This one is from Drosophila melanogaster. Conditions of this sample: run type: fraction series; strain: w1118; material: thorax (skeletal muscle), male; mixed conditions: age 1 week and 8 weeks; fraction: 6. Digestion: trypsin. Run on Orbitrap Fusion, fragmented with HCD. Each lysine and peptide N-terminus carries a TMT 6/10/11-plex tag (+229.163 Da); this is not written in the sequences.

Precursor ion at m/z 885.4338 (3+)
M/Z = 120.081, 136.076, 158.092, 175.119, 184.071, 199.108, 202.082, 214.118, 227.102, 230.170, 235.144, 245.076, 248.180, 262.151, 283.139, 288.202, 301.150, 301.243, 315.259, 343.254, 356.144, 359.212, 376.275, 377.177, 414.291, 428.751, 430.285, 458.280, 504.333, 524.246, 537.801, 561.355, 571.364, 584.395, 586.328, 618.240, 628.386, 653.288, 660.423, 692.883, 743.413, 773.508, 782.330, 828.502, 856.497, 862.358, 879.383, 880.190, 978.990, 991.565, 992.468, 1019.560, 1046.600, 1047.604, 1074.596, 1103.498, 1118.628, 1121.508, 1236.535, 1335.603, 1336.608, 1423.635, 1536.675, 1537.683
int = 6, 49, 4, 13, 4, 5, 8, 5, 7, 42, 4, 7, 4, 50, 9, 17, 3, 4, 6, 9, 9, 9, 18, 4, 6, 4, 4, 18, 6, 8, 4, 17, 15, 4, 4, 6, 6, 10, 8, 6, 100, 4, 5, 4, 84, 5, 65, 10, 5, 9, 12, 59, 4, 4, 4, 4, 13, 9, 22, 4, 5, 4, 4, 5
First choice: EVLGDLYVNSVDELPEEFDSR
Posterior probability: 90%
Modified residues: only the fixed ones
Monoisotopic mass: 2653.2962 Da
Mass error: -6.3 ppm
Cleavages seen: 19 of 20
Source protein: Cathepsin B, isoform A (CtsB, Q9VY87)
Species: Drosophila melanogaster
Observed mass: 2653.280 Da
Annotated peaks: 743.413 -> b5; 856.497 -> b6; 879.383 -> y7; 1019.560 -> b7; 262.151 -> y2; 136.076 -> Imm-Y; 230.170 -> tag ion; 1236.535 -> y10; 458.280 -> b2; 571.364 -> b3; 1118.628 -> b8; 175.119 -> y1; 992.468 -> y8; 653.288 -> y5; 359.212 -> b1; 283.139 -> internal VNS-H2O; 991.565 -> a7; 1121.508 -> y9; 356.144 -> internal PEE; 202.082 -> internal NS; 524.246 -> y4; 245.076 -> internal DE; 227.102 -> internal PE; 628.386 -> b4; 120.081 -> Imm-F; 618.240 -> internal PEEFD; 862.358 -> y7-NH3; 214.118 -> internal VN; 1336.608 -> y11 M+1; 1537.683 -> y13 M+1; 199.108 -> internal PE-CO; 782.330 -> y6; 184.071 -> internal NS-H2O; 430.285 -> a2; 1335.603 -> y11; 377.177 -> y3; 1536.675 -> y13; 828.502 -> a6; 158.092 -> y1-NH3; 1103.498 -> y9-H2O; 301.150 -> internal VNS